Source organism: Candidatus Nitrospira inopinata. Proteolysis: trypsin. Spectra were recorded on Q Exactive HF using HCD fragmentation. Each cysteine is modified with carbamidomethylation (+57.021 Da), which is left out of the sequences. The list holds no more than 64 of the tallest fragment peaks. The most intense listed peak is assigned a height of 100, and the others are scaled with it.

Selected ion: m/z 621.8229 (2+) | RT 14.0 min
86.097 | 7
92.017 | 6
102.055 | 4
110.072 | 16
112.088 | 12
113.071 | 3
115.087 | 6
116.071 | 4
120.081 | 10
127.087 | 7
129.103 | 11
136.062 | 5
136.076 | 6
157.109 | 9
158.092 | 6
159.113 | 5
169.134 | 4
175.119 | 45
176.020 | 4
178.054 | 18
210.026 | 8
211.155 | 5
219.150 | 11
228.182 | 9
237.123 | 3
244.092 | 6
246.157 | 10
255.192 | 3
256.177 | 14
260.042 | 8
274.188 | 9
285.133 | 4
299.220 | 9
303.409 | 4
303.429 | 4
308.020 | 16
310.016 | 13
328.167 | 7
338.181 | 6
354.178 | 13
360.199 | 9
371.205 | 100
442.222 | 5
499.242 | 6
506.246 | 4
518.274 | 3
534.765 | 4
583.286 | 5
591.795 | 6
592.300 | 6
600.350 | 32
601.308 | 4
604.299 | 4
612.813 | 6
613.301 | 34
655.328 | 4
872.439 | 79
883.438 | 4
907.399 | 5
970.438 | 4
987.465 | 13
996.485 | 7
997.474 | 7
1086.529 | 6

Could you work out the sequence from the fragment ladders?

Precursor neutral mass is 1241.631 Da (m/z 621.8229, charge state 2+).

y ladder, starting at 19.018 for water plus a proton, read from the C-terminus:
y1 175.119: +156.101 = R
y2 246.157: +71.038 = A
y3 360.199: +114.042 = N
y ion 872.439: +512.240 = a stretch of undetermined residues
y ion 987.465: +115.026 = maybe D
y ion 1086.529: +99.064 = V
The last y ion falls 156.11 short of MH+, which corresponds to R

With a proton (1.007) as the starting point, the b ladder from the N-terminus reads:
b2 256.177: +255.170 = a gap, perhaps R + V
b3 371.205: +115.028 = maybe D
b4 518.274: +147.069 = F
b5 655.328: +137.054 = H
b7 883.438: +228.110 = a gap, perhaps D + L/I, or E + V, or M + P
b8 997.474: +114.036 = N
Spacing between the final b ion and MH+ minus water: 227.15 = a gap, perhaps A + R, or K + V

Partial sequence: RV<115.028>FH<228.110>NAR.

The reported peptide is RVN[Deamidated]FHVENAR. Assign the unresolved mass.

115.028 Da is N[Deamidated], whose residues add up to 115.027.
228.110 Da is VE, whose residues add up to 228.111.
The peptide's calculated mass is 1241.627 Da.

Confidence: almost certain, 99%
Assignments:
ion	m/z
imm(E)	102.06
imm(H)	110.07
imm(R-NH3)	112.09
imm(F)	120.08
y1-H2O	157.11
y1-NH3	158.09
y1	175.12
a2	228.18
int EN	244.09
y2	246.16
b2	256.18
int FH	285.13
b5 2+	328.17
b3-NH3	354.18
y3	360.20
b3	371.21
b7 2+	442.22
b8 2+	499.24
b4	518.27
b9 2+	534.77
precursor-H2O 2+	612.81
precursor-NH3 2+	613.30
b5	655.33
y7	872.44
b7	883.44
y8-NH3	970.44
y8	987.47
b8	997.47
y9	1086.53